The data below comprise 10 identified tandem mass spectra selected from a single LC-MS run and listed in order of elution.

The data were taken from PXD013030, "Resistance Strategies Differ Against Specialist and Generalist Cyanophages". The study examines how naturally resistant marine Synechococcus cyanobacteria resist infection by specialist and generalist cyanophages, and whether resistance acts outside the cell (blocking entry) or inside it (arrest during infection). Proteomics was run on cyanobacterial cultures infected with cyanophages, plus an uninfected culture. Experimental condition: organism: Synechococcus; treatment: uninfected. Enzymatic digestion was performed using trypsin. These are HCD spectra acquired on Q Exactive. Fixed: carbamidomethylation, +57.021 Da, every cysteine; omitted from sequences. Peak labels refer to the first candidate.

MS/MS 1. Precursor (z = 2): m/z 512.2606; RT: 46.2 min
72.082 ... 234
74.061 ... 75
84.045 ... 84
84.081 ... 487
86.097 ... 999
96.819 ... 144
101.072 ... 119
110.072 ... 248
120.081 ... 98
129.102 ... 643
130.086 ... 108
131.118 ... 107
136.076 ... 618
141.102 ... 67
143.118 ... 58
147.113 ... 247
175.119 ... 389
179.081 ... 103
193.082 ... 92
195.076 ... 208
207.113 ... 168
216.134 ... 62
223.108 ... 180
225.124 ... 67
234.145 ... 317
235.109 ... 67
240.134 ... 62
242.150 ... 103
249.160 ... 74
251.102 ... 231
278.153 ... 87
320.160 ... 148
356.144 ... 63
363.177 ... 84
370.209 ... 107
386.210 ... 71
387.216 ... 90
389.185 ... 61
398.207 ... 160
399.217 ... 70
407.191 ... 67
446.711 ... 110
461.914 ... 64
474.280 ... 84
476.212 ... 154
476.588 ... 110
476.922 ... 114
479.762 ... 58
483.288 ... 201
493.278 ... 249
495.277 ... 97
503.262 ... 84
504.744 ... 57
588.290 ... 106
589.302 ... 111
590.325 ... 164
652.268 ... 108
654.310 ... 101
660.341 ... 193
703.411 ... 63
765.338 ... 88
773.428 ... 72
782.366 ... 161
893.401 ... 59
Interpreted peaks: 147.113 is y1, 654.310 is y5, 782.366 is y6, 242.150 is b2, 370.209 is b3, 129.102 is y1-H2O, 130.086 is y1-NH3, 765.338 is y6-NH3, 893.401 is y7-NH3, 446.711 is y7-H2O++, 225.124 is b2-NH3, 74.061 is Imm-T, 84.045 is Imm-E-H2O, 84.081 is Imm-K-NH3, 86.097 is Imm-L/I, 101.072 is Imm-Q, 136.076 is Imm-Y
First choice: IQQTYNEK 0.90
Molecular formula: C44H70N12O16

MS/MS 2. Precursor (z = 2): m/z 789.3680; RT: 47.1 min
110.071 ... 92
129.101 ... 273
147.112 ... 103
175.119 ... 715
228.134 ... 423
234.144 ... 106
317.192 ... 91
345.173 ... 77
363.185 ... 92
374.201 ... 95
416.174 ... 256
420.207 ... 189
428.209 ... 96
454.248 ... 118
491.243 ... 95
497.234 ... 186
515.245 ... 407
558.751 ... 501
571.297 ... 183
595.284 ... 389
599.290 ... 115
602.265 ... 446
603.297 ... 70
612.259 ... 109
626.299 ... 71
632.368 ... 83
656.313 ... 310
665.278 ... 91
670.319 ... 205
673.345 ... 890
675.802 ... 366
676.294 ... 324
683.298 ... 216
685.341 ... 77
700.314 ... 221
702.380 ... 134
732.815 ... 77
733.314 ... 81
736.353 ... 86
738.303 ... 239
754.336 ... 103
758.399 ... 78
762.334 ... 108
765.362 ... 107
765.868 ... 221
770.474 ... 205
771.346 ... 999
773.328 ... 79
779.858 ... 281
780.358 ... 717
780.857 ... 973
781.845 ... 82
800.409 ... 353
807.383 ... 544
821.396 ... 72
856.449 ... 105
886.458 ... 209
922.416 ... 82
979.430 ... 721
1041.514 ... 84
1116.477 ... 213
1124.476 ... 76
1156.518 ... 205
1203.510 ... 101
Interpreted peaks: 175.119 is y1, 317.192 is y3, 454.248 is y4, 670.319 is y6, 807.383 is y7, 922.416 is y8, 979.430 is y9, 1116.477 is y10, 558.751 is y10++, 1203.510 is y11, 602.265 is y11++, 675.802 is y12++, 732.815 is y13++, 228.134 is b2, 599.290 is b5, 656.313 is b6, 771.346 is b7, 1124.476 is b10, 571.297 is a5, 780.358 is p-H2O++, 780.857 is p-NH3++, 110.071 is Imm-H, 733.314 is y13++ isotope
First choice: LNFSHGDHSEHAAR 0.90
Molecular formula: C66H96N24O22

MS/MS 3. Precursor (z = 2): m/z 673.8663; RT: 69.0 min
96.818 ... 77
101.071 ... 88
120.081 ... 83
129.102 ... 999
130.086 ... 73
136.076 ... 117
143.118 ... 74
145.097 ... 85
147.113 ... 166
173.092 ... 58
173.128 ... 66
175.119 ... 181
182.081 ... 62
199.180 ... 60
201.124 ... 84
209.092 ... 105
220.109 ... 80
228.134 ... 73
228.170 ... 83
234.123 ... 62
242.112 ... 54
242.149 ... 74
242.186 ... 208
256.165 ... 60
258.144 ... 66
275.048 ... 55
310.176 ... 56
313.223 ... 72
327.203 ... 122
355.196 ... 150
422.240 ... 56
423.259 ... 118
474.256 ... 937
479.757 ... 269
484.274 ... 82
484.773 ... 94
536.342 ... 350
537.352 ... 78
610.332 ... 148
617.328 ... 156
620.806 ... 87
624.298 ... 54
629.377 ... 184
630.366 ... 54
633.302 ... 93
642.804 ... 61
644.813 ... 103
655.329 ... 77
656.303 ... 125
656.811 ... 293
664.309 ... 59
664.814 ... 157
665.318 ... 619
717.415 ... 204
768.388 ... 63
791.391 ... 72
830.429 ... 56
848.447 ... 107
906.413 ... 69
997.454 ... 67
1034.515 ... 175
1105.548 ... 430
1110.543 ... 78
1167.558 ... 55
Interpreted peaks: 175.119 is y1, 848.447 is y8, 1034.515 is y10, 1105.548 is y11, 617.328 is y12++, 242.186 is b2, 313.223 is b3, 830.429 is y8-H2O
First choice: LKAGESSDALTVR 0.90
Molecular formula: C56H99N17O21

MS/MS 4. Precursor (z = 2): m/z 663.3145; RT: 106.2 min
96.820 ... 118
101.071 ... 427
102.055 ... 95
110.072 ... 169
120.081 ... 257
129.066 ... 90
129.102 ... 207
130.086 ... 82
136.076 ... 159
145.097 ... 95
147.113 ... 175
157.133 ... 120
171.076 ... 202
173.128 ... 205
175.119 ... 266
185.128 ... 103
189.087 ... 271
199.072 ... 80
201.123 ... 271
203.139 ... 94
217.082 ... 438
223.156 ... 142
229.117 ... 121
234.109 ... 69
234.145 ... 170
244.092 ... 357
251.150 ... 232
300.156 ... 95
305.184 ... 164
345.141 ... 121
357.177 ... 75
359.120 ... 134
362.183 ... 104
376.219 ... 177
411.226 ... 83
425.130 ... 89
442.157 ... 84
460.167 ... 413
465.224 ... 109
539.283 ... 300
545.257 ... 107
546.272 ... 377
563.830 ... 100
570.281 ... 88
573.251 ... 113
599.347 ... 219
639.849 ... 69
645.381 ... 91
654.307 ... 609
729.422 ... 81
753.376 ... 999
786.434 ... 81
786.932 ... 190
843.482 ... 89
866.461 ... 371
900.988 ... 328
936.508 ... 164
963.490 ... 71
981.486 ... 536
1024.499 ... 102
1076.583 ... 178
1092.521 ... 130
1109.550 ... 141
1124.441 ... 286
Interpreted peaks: 147.113 is y1, 234.145 is y2, 305.184 is y3, 376.219 is y4, 539.283 is y5, 654.307 is y6, 753.376 is y7, 866.461 is y8, 981.486 is y9, 1109.550 is y10, 217.082 is b2, 345.141 is b3, 460.167 is b4, 573.251 is b5, 129.102 is y1-H2O, 130.086 is y1-NH3, 1092.521 is y10-NH3, 546.272 is y10-H2O++, 199.072 is b2-H2O, 442.157 is b4-H2O, 189.087 is a2, 545.257 is a5, 201.123 is internal DI-CO, 229.117 is internal DI, 244.092 is internal DQ, 357.177 is internal QDI, 359.120 is internal DQD, 101.071 is Imm-Q, 136.076 is Imm-Y
First choice: TDQDIVDYAASK 0.99
Molecular formula: C56H88N14O23

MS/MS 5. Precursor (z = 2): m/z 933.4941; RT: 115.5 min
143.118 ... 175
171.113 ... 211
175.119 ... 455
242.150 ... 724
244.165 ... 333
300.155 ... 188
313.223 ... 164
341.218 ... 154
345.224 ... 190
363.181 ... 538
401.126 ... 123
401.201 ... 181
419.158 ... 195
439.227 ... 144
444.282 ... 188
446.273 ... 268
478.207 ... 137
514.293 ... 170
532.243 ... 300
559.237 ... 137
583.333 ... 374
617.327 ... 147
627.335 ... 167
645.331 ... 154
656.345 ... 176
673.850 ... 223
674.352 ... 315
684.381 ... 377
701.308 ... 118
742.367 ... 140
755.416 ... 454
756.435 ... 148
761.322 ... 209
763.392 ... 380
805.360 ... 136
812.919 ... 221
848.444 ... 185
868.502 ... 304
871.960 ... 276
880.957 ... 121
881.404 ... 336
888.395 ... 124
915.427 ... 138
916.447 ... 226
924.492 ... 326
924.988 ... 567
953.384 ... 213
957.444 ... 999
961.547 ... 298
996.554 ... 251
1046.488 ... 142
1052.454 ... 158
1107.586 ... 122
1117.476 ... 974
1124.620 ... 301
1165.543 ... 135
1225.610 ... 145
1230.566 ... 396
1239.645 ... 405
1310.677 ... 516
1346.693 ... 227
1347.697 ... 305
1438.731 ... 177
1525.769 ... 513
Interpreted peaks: 175.119 is y1, 345.224 is y3, 446.273 is y4, 583.333 is y5, 684.381 is y6, 755.416 is y7, 868.502 is y8, 996.554 is y9, 1124.620 is y10, 1239.645 is y11, 1310.677 is y12, 1438.731 is y13, 1525.769 is y14, 763.392 is y14++, 812.919 is y15++, 848.444 is y16++, 171.113 is b2, 242.150 is b3, 341.218 is b4, 742.367 is b8, 1107.586 is y10-NH3, 143.118 is a2, 313.223 is a4, 924.492 is p-H2O++, 924.988 is p-NH3++
First choice: GLAVSQADQQLATHTAVR 0.99
Molecular formula: C78H132N26O27

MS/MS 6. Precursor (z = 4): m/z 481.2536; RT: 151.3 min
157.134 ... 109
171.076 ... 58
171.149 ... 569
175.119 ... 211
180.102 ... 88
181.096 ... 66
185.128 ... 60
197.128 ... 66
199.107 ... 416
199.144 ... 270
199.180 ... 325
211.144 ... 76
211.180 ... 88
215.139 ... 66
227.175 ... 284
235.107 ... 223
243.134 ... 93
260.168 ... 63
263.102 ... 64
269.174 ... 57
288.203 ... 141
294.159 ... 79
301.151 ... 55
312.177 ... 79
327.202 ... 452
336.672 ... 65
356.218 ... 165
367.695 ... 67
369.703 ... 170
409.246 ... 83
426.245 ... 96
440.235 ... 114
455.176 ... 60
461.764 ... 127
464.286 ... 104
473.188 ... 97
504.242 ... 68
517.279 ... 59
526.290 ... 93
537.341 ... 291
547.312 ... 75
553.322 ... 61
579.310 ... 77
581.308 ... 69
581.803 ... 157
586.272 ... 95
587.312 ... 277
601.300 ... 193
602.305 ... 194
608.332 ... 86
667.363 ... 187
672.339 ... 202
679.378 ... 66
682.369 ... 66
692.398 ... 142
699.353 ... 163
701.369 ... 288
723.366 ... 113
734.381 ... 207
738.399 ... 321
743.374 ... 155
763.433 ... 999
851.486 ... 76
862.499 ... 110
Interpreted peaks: 175.119 is y1, 312.177 is y2, 440.235 is y3, 553.322 is y4, 667.363 is y5, 738.399 is y6, 369.703 is y6++, 851.486 is y7, 426.245 is y7++, 461.764 is y8++, 526.290 is y9++, 601.300 is b5, 301.151 is b5++, 672.339 is b6, 336.672 is b6++, 743.374 is b7, 517.279 is y9-H2O++, 581.308 is y10-H2O++, 581.803 is y10-NH3++, 679.378 is b7-CH4SO
First choice: KPLM[+15.9949]DAAQEAIANLQHR 0.99
Molecular formula: C81H136N26O26S
Probably mixed in: VVAIDFGIK [z=2] - 199.144 is b2, 464.286 is y4, 579.310 is y5, 692.398 is y6, 763.433 is y7, 862.499 is y8

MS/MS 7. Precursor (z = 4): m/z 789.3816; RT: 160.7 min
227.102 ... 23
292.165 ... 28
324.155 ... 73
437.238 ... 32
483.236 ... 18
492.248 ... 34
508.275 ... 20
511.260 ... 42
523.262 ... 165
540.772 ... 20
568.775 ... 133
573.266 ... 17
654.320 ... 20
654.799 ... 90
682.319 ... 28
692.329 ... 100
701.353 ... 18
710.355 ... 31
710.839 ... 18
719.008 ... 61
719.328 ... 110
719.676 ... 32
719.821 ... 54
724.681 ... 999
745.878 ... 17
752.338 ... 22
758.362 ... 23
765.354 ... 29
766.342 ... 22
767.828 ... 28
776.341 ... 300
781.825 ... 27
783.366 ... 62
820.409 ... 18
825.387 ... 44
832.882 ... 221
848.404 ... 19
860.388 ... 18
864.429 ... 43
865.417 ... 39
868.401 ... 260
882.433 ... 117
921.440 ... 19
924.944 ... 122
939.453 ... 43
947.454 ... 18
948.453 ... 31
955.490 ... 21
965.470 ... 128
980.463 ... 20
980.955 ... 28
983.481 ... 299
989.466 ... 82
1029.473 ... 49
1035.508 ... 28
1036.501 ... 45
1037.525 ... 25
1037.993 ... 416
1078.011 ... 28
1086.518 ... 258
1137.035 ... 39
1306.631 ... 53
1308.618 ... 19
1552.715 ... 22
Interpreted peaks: 523.262 is y4, 752.338 is y6, 865.417 is y7, 511.260 is y8++, 568.775 is y9++, 654.799 is y11++, 776.341 is y13++, 832.882 is y14++, 868.401 is y15++, 924.944 is y16++, 989.466 is y17++, 1037.993 is y18++, 692.329 is y18+++, 1086.518 is y19++, 724.681 is y19+++, 1137.035 is y20++, 758.362 is y20+++, 292.165 is b2, 682.319 is b5, 783.366 is b6, 882.433 is b7, 983.481 is b8, 492.248 is b8++, 540.772 is b9++, 1306.631 is b11, 710.355 is b12++, 745.878 is b13++, 767.828 is y13-NH3++, 980.463 is y17-H2O++, 980.955 is y17-NH3++, 1029.473 is y18-NH3++, 1078.011 is y19-NH3++, 765.354 is b6-H2O, 766.342 is b6-NH3, 864.429 is b7-H2O, 965.470 is b8-H2O, 483.236 is b8-H2O++, 701.353 is b12-H2O++, 654.320 is a5, 955.490 is a8, 227.102 is internal PE, 324.155 is internal PPE, 437.238 is internal PPEI, 508.275 is internal PPEIA
First choice: YKENFTVTPPEIALNEGDDRINDGQYR 0.99
Molecular formula: C137H208N38O48

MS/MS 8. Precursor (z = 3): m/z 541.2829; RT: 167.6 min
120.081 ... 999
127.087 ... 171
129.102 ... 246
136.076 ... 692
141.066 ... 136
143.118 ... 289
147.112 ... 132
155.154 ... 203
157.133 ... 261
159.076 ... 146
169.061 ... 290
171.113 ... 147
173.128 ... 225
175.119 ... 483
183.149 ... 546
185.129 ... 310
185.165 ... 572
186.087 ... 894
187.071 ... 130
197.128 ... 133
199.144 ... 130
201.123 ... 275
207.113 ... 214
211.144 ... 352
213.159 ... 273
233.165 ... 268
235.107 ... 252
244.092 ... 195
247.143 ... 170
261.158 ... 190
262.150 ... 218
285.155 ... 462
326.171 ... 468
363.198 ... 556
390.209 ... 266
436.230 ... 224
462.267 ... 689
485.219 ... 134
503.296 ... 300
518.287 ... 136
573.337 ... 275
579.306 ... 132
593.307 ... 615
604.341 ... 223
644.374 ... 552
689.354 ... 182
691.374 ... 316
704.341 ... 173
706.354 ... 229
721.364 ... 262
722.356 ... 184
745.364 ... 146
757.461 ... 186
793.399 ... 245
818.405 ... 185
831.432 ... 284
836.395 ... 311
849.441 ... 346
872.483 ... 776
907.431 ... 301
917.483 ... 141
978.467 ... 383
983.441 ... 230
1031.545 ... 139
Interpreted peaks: 175.119 is y1, 262.150 is y2, 363.198 is y3, 462.267 is y4, 593.307 is y5, 721.364 is y6, 836.395 is y7, 907.431 is y8, 978.467 is y9, 186.087 is b2, 285.155 is b3, 644.374 is b6, 704.341 is y6-NH3, 169.061 is b2-NH3, 120.081 is Imm-F
First choice: GQVVFLAADQMVTSR 0.99
Molecular formula: C70H116N20O22S

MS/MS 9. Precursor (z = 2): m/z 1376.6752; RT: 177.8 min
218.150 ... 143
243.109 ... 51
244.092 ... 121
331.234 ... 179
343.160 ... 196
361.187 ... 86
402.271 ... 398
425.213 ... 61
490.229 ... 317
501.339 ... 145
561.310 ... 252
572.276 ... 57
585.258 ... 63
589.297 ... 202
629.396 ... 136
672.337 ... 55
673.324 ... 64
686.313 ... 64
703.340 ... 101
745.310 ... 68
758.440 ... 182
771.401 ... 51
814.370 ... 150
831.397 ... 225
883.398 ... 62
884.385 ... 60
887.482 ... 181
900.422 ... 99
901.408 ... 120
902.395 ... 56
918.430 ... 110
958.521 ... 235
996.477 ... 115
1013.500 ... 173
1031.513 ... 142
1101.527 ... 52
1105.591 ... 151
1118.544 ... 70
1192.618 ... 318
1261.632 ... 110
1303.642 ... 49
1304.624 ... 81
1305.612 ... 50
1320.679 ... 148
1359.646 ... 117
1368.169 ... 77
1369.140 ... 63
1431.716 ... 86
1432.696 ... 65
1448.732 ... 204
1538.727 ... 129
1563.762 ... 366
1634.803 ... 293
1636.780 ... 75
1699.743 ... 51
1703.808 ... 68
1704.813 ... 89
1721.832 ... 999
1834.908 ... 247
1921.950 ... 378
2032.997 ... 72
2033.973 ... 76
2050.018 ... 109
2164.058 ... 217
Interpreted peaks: 218.150 is y2, 331.234 is y3, 402.271 is y4, 501.339 is y5, 629.396 is y6, 758.440 is y7, 887.482 is y8, 958.521 is y9, 1105.591 is y10, 1192.618 is y11, 1320.679 is y12, 1448.732 is y13, 1563.762 is y14, 1634.803 is y15, 1721.832 is y16, 1834.908 is y17, 1921.950 is y18, 2050.018 is y19, 2164.058 is y20, 361.187 is b3, 490.229 is b4, 589.297 is b5, 703.340 is b6, 831.397 is b7, 918.430 is b8, 1031.513 is b9, 1118.544 is b10, 1303.642 is y12-NH3, 1431.716 is y13-NH3, 1703.808 is y16-H2O, 1704.813 is y16-NH3, 2032.997 is y19-NH3, 572.276 is b5-NH3, 686.313 is b6-NH3, 814.370 is b7-NH3, 900.422 is b8-H2O, 901.408 is b8-NH3, 1013.500 is b9-H2O, 1101.527 is b10-NH3, 1368.169 is p-NH3++, 243.109 is internal NQ, 244.092 is internal NE, 343.160 is internal VNE
First choice: FVNEVNQSISADQQSFAEEQVALAK 0.99
Molecular formula: C119H186N32O43

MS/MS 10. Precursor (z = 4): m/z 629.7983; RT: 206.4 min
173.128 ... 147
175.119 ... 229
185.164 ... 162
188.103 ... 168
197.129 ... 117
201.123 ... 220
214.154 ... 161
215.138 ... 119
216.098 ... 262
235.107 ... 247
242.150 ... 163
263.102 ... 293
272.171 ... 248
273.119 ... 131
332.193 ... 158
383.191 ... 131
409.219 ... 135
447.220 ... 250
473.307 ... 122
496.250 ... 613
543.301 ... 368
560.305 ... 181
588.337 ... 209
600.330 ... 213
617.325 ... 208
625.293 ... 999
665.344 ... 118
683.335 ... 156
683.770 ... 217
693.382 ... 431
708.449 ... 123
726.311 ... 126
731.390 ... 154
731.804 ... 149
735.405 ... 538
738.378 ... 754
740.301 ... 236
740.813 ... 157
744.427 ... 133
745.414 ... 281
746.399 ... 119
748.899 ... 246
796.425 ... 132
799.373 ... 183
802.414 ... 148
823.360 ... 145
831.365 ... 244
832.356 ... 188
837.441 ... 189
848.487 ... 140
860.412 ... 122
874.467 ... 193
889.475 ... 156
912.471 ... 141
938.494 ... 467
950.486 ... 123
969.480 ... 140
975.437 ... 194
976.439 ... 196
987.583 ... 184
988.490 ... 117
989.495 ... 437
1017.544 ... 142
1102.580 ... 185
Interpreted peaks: 175.119 is y1, 409.219 is y3, 496.250 is y4, 625.293 is y5, 738.378 is y6, 837.441 is y7, 938.494 is y8, 273.119 is b3, 683.770 is b12++, 731.804 is b13-NH3++, 831.365 is b15-H2O++
First choice: ANSM[+15.9949]DIAM[+15.9949]DRDNLVTVIESAYR 0.90
Molecular formula: C103H170N30O39S2
Probably mixed in: SGADPVVGLLDDGADDVLR [z=3] - 216.098 is b3, 617.325 is y5, 683.335 is b8, 860.412 is y8, 975.437 is y9